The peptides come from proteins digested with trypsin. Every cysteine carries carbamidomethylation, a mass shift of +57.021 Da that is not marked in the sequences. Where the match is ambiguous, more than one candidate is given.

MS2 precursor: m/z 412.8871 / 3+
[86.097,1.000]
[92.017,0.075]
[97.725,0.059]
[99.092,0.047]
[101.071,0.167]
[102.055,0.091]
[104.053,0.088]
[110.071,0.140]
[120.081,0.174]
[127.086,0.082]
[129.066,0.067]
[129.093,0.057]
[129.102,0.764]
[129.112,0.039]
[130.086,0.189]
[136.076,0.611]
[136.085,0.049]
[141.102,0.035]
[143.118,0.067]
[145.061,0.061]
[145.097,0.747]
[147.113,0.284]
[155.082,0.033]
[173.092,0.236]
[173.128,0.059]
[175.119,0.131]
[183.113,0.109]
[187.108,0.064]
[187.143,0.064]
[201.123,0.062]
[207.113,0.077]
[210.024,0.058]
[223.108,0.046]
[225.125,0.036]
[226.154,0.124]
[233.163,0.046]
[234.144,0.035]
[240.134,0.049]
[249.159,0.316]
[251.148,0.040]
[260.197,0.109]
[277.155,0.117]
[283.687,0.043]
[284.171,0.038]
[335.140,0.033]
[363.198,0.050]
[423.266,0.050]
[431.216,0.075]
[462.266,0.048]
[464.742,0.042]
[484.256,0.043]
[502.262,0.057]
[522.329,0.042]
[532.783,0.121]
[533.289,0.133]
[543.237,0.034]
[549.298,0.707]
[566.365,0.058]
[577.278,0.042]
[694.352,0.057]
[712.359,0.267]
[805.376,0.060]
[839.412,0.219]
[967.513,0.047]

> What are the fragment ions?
{"147.113": "y1", "260.197": "y2", "423.266": "y3", "522.329": "y4", "839.412": "y7", "967.513": "y8", "484.256": "y8++", "532.783": "y9++", "173.092": "b2", "129.102": "y1-H2O", "130.086": "y1-NH3", "155.082": "b2-H2O", "145.097": "a2", "226.154": "int PK", "249.159": "int YL-CO", "277.155": "int YL", "543.237": "int PKSDD", "86.097": "immonium L/I", "136.076": "immonium Y", "533.289": "y9++ iso1"}

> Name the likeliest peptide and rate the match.
TAPKSDDVYLK - secure, 99%

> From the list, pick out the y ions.
y1, y2, y3, y4, y7, y8 and y9.

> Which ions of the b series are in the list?
b2.